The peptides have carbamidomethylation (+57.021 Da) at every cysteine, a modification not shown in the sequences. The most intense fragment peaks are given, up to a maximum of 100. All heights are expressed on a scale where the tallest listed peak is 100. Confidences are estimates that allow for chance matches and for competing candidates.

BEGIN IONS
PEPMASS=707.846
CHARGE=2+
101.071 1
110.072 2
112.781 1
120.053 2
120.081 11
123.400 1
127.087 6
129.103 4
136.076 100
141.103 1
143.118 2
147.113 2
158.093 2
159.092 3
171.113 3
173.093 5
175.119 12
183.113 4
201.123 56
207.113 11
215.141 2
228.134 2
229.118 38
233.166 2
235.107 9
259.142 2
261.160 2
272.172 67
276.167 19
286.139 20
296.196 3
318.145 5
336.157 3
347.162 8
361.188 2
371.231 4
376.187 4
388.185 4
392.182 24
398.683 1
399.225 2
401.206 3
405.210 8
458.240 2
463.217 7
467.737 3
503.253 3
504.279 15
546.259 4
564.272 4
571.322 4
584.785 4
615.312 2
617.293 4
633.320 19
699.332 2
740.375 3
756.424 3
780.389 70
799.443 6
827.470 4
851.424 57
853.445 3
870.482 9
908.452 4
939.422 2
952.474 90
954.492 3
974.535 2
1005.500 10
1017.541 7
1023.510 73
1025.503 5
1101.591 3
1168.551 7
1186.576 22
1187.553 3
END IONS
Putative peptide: DLYATAFEVETR
Match probability: 0.99
Could also be: none close
Modifications: none
Formula: C63H95N15O22
Monoisotopic mass: 1413.6776 Da
Cleavages seen: 10 of 11
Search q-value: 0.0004
Neutral mass: 1413.677 Da
Residues whose order the peaks leave open: D1-L2
Fragment annotation:
136.076,immonium Y
952.474,y8
1023.510,y9
780.389,y6
851.424,y7
201.123,a2
229.118,b2
392.182,b3
1186.576,y10
633.320,y5
276.167,y2
504.279,y4
175.119,y1
207.113,int YA-CO
120.081,immonium F
1005.500,y9-H2O
235.107,int YA
405.210,y3
463.217,b4
318.145,int YAT-H2O
173.093,int AT
388.185,y3-NH3
617.293,b6-H2O
376.187,int FEV
584.785,y10-H2O++
564.272,b5
546.259,b5-H2O
503.253,y9-H2O++
467.737,y8-H2O++
336.157,int YAT
158.093,y1-NH3
259.142,y2-NH3
615.312,y5-H2O
699.332,precursor-NH3++

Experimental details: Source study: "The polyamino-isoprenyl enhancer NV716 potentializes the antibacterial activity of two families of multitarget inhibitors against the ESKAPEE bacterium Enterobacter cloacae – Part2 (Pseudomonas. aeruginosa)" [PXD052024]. Species of origin: Pseudomonas aeruginosa BWHPSA046. Conditions of this sample: strain: PAO1; material: total cell lysate; extract: streptavidin enrichment of desthiobiotin-clicked proteins. Digested with trypsin. These spectra were measured on Q Exactive Plus. Where isotope peaks gave a fragment's charge, it was converted to its singly charged m/z.